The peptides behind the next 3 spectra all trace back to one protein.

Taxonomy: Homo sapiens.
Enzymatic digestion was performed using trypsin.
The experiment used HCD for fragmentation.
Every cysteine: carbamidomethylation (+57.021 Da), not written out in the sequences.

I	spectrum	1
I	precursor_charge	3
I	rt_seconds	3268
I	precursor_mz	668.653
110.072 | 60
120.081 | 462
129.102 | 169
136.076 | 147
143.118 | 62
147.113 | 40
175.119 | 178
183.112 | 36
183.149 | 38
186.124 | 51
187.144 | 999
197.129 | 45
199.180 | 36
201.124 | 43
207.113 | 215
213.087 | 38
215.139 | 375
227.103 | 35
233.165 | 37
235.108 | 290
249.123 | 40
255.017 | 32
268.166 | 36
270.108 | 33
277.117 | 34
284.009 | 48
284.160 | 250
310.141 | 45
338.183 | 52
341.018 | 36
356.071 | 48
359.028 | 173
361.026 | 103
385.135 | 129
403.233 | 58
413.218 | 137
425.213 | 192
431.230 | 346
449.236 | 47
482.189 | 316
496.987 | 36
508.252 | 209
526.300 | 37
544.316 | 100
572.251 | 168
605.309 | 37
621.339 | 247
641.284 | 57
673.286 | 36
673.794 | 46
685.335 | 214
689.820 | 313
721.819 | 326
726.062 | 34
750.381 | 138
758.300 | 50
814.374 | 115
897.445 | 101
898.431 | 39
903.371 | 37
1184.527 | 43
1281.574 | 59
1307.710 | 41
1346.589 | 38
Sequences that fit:
- TISFIPPDGDFELM[Oxidation]SYR, high, 99%
Peak identities: F immonium = 120.08, Y immonium = 136.08, y1 = 175.12, IS-H2O internal = 183.11, a2 = 187.14, b2-H2O = 197.13, IS internal = 201.12, SF-CO internal = 207.11, PD internal = 213.09, b2 = 215.14, SF internal = 235.11, FE-CO internal = 249.12, PDG internal = 270.11, FE internal = 277.12, b3-H2O = 284.16, PPD internal = 310.14, y2 = 338.18, PDGD internal = 385.14, y3 = 425.21, b4-H2O = 431.23, b4 = 449.24, PPDGD internal = 482.19, y4-CH4SO = 508.25, b5-H2O = 544.32, y4 = 572.25, y5-CH4SO = 621.34, y11^2+ = 673.29, y11^2+ isotope = 673.79, y5 = 685.34, y12-CH4SO^2+ = 689.82, y12^2+ = 721.82, y6-CH4SO = 750.38, y6 = 814.37, y7-CH4SO = 897.45, y10-CH4SO = 1184.53, y11-CH4SO = 1281.57

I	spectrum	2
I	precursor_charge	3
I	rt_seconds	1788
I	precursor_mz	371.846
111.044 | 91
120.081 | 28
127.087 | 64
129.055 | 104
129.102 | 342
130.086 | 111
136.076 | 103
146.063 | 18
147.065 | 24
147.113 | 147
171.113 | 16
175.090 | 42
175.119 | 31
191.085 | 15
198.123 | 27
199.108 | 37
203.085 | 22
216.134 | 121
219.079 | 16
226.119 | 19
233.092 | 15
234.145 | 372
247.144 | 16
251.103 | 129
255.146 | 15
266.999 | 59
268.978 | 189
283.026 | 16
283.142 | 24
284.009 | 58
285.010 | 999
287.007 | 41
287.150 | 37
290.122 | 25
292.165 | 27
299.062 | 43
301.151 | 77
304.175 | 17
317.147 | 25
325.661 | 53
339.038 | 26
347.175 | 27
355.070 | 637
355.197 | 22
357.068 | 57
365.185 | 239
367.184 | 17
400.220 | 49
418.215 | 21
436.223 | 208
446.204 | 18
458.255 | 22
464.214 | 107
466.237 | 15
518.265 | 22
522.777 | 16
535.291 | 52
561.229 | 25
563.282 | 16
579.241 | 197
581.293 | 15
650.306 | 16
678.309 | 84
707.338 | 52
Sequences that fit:
- N[Deamidated]YKGDVAMSK, high, 99%
Peak identities: y1-H2O = 129.10, y1-NH3 = 130.09, Y immonium = 136.08, y1 = 147.11, y2-H2O = 216.13, y2 = 234.15, a2 = 251.10, b5^2+ = 290.12, KGD internal = 301.15, y6-NH3^2+ = 317.15, y6^2+ = 325.66, y3-H2O = 347.18, y3 = 365.19, KGDV internal = 400.22, y4-H2O = 418.22, y4 = 436.22, b4-H2O = 446.20, b4 = 464.21, y5-NH3 = 518.27, y5 = 535.29, b5-H2O = 561.23, b5 = 579.24, b6 = 678.31, y7 = 707.34

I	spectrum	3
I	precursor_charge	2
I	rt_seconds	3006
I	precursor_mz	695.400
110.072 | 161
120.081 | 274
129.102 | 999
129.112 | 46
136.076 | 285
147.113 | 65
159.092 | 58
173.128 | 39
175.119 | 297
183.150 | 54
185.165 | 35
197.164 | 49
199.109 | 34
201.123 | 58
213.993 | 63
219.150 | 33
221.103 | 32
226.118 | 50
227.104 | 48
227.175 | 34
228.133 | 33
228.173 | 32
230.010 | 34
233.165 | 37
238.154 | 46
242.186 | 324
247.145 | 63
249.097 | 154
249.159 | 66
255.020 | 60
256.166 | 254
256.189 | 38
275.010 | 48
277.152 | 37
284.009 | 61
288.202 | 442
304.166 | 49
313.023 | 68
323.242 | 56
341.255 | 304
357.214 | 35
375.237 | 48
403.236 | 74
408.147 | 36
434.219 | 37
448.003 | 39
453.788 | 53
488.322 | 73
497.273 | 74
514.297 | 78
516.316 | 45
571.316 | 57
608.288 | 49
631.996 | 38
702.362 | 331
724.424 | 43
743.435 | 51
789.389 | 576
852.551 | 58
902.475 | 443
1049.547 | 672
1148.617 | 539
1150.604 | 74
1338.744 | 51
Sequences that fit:
- LKVFLSGMPELR, high, 99%
Peak identities: F immonium = 120.08, R immonium = 129.11, LS-CO internal = 173.13, y1 = 175.12, PE-CO internal = 199.11, LS internal = 201.12, VF-CO internal = 219.15, PE internal = 227.10, b2 = 242.19, VF internal = 247.15, y2 = 288.20, b3-H2O = 323.24, b3 = 341.26, KVF internal = 375.24, b4 = 488.32, y4-NH3 = 497.27, y4 = 514.30, y6 = 702.36, y7 = 789.39, y8 = 902.48, y9 = 1049.55, y10 = 1148.62

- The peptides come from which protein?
  AP-1 complex subunit mu-2 (AP1M2, Q9Y6Q5).

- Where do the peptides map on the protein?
  NYKGDVAMSK (20-29), LKVFLSGMPELR (200-211), TISFIPPDGDFELMSYR (252-268).

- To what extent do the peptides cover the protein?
  39 of 423 residues; coverage 9%.